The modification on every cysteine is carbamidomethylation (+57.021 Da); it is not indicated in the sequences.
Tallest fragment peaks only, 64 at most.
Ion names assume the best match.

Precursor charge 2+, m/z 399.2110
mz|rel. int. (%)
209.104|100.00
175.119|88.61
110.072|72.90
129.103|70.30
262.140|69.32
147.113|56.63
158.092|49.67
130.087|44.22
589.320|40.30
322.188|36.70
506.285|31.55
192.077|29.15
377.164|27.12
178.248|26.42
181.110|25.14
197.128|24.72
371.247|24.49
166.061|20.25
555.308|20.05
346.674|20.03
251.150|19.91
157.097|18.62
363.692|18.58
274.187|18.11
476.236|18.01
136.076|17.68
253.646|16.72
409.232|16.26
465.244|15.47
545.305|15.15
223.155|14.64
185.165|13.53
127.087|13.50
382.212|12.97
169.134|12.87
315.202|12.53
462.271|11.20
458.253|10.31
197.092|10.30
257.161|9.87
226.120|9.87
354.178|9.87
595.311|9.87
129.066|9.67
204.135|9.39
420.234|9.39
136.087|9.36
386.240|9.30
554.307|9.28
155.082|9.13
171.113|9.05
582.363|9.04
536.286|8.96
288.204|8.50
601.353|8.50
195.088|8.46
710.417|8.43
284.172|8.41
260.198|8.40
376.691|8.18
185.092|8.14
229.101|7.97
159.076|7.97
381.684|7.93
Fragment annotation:
m/z 147.11: y_1
m/z 262.14: y_2
m/z 377.16: y_3
m/z 476.24: y_4
m/z 589.32: y_5
m/z 363.69: y_6^2+
m/z 209.10: b_2
m/z 322.19: b_3
m/z 536.29: b_5
m/z 129.10: y_1-18
m/z 130.09: y_1-17
m/z 181.11: a_2
m/z 465.24: int(HLVD)
m/z 110.07: imm(H)
Assignment: AHLVDDK
Chance of being right: 99%
PTMs: none | Mass error: -0.6 ppm | Matched intensity: 44% | Peptide ends: one end was not made by the enzyme | Stretches of unproven order: none

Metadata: The material is from Moorella thermoacetica ATCC 39073. Sample conditions: strain: ATCC 39073. The proteins were cleaved with trypsin. Spectra were acquired by HCD fragmentation; the instrument was Orbitrap Fusion Lumos.